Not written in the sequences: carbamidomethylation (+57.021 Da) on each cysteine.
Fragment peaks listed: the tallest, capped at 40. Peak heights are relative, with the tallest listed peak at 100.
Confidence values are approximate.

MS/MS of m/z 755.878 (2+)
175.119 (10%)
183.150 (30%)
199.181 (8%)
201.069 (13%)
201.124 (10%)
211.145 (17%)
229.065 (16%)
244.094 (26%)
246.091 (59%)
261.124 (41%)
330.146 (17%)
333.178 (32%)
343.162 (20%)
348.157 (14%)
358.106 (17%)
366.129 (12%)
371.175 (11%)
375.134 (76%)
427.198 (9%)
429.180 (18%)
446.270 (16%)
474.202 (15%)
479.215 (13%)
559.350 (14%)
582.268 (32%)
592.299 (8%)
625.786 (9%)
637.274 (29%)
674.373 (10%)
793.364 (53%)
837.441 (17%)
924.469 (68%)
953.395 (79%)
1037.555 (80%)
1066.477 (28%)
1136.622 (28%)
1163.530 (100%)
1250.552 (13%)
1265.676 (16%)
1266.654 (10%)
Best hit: MNEVISYDLIGEK
Est. probability: 99%
Other contenders: none found
Elemental formula: C66H107N15O23S | Calculated mass: 1509.7385 Da | Intensity explained: 48% | Bonds covered: 8 of 12 | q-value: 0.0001 | Stretches of unproven order: M1-N2, G11-K13
Fragment assignments: 333.178 = y3, 559.350 = y5, 674.373 = y6, 837.441 = y7, 924.469 = y8, 1037.555 = y9, 1136.622 = y10, 1265.676 = y11, 246.091 = b2, 375.134 = b3, 474.202 = b4, 229.065 = b2-NH3, 358.106 = b3-NH3, 201.124 = internal IS, 244.094 = internal NE, 343.162 = internal NEV, 366.129 = internal SYD, 479.215 = internal ISYD

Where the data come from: Conditions of this sample: organism: Plasmodium falciparum; strain: NF54; extract: streptavidin pull-down of biotinylated proteins; method: nanoLC-MS/MS Orbitrap Exploris 480 DDA positive mode. Peptides were generated by digestion with trypsin. Fragmentation mode: HCD.